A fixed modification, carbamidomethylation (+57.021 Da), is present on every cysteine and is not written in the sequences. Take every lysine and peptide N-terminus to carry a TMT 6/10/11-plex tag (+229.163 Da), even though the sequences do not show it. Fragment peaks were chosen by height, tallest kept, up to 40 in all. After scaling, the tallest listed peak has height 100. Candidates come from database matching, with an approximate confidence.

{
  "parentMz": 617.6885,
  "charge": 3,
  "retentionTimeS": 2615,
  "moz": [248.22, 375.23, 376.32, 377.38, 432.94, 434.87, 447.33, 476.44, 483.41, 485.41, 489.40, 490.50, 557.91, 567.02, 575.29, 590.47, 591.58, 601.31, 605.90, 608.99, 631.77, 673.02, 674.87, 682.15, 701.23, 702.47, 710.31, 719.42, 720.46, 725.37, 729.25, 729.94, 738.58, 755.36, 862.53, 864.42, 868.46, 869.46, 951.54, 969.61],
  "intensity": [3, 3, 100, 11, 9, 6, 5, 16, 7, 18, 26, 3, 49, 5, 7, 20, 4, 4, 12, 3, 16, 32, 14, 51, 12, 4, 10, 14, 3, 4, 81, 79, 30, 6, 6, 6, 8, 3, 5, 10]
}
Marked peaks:
y1: 376.32
y2: 489.40
y3: 590.47
y4: 719.42
b5: 755.36
b6: 868.46
b6++: 434.87
b7: 969.61
b7++: 485.41
b8++: 567.02
b9++: 631.77
b10++: 682.15
b11++: 738.58
y6-H2O++: 483.41
b7-H2O: 951.54
b7-H2O++: 476.44
b8-H2O++: 557.91
b10-H2O++: 673.02
y1 isotope: 377.38
y2 isotope: 490.50
y3 isotope: 591.58
y4 isotope: 720.46
b6 isotope: 869.46
ID: VPAEEITYETLK [0.99]
Mods: only the fixed ones; Calculated monoisotopic mass: 1850.0443 Da; Cleavages seen: 7 of 11; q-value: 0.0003; Source protein: Protein EFR3 homolog B (EFR3B, Q9Y2G0); Protein's organism: Homo sapiens

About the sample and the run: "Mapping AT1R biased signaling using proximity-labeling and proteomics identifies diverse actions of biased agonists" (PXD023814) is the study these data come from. Taxon: Homo sapiens. Recorded for this sample: material: cells (streptavidin-enriched proximity-labeled proteins); genotype: doxycycline-inducible AT1R-APEX overexpression; extract: biotin-streptavidin enrichment; method: TMT multiplexed labeling, Orbitrap. Cleavage enzyme: trypsin. Acquired with CID fragmentation. MS2 resolution: low (0.5 m/z tolerance).